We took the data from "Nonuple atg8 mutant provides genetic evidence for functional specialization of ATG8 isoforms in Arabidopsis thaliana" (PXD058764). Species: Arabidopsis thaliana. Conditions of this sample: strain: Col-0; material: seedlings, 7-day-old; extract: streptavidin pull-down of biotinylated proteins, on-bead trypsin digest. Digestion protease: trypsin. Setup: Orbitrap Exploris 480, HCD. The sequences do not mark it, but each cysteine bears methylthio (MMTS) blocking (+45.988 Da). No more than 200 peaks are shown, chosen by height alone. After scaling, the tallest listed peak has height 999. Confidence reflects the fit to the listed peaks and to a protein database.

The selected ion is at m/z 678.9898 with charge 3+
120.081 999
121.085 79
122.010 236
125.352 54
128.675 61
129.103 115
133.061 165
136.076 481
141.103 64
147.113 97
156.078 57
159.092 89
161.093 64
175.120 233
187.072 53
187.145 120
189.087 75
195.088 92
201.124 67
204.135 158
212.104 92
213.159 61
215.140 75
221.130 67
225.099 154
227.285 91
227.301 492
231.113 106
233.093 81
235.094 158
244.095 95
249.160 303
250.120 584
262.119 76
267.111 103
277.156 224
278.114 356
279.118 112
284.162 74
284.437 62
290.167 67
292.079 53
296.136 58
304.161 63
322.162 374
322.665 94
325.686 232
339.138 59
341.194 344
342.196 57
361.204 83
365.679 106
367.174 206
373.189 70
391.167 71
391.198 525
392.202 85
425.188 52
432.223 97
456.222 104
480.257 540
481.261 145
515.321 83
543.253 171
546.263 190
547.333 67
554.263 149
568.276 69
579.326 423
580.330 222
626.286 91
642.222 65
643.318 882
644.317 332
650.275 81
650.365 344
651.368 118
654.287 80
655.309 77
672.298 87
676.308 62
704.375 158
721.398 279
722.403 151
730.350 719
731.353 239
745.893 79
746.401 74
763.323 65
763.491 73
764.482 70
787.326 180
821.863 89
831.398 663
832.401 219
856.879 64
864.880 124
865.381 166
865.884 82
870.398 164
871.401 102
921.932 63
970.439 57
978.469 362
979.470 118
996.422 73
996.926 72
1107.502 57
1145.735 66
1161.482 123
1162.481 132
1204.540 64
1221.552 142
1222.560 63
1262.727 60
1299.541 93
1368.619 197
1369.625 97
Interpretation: NYLYIFGGEFTSPNQER [99%]
Theoretical neutral mass: 2033.9483 Da
Precursor error: -0.4 ppm
Matched intensity: 50%
Precursor neutral mass: 2033.948 Da
Order not fixed by the main ion series: N1-Y2
Assignments:
120.081	imm. F
643.318	y5
730.350	y6
831.398	y7
250.120	a2
391.198	b3
136.076	imm. Y
322.162	y5++
978.469	y8
278.114	b2
644.317	y5 M+1
249.160	internal YL-CO
731.353	y6 M+1
175.120	y1
277.156	internal YL
832.401	y7 M+1
1368.619	y12
546.263	y4
554.263	b4
1221.552	y11
979.470	y8 M+1
279.118	b2 M+1
365.679	y6++
432.223	y3
1369.625	y12 M+1
244.095	internal GGE
322.665	y5++ M+1
212.104	internal PN
626.286	y5-NH3
392.202	b3 M+1
121.085	imm. F M+1
262.119	internal FGG
189.087	internal TS
373.189	b3-H2O
161.093	internal TS-CO
304.161	y2
1222.560	y11 M+1
1107.502	y9
187.072	internal GE